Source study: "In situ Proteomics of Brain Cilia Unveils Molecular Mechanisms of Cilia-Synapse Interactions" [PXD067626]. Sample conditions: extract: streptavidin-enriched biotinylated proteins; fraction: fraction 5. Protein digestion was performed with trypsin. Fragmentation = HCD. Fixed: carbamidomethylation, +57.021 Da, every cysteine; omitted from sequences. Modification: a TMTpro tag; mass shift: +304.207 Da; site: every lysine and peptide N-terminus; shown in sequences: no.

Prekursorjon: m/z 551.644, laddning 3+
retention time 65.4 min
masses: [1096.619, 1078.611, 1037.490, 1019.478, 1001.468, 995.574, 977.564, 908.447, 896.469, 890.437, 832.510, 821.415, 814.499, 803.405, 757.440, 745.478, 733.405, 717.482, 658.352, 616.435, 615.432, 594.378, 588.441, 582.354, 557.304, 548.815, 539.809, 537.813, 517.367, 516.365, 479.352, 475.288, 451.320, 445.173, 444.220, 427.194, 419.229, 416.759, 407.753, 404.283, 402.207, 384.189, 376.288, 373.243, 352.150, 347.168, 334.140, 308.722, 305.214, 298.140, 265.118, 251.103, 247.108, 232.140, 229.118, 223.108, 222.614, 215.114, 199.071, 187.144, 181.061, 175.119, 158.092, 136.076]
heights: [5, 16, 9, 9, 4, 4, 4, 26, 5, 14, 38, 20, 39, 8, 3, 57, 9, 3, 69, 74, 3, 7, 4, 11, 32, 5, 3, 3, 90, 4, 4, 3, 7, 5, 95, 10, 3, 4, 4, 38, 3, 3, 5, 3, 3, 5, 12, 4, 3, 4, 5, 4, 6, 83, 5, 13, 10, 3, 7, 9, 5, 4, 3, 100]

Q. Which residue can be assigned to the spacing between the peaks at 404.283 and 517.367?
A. gap=113.084; residue=leucine or isoleucine (L/I); residue mass=113.084

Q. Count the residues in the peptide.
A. Length: 12 residues.

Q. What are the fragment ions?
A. 136.076 -> immonium Y, 444.220 -> y4, 517.367 -> b2, 232.140 -> y2, 616.435 -> b3, 658.352 -> y6, 745.478 -> b4, 814.499 -> b5-H2O, 404.283 -> b1, 832.510 -> b5, 557.304 -> y5, 908.447 -> y8, 821.415 -> y7, 1078.611 -> b7-H2O, 890.437 -> y8-H2O, 223.108 -> internal-SY-CO, 334.140 -> internal-SYT-H2O, 427.194 -> y4-NH3, 222.614 -> y4++, 1019.478 -> y9-H2O, 1037.490 -> y9, 803.405 -> y7-H2O, 247.108 -> internal-YT-H2O, 347.168 -> y3, 376.288 -> a1, 265.118 -> internal-YT, 229.118 -> internal-VE, 1096.619 -> b7, 175.119 -> y1, 995.574 -> b6, 588.441 -> a3, 977.564 -> b6-H2O, 251.103 -> internal-SY, 215.114 -> y2-NH3, 352.150 -> internal-SYT, 158.092 -> y1-NH3, 305.214 -> intact tag, 717.482 -> a4, 402.207 -> y7-H2O++

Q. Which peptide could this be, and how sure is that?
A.
1. VLVESYTLPDGR	near certain

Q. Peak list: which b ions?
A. b1, b2, b3, b4, b5, b6 and b7.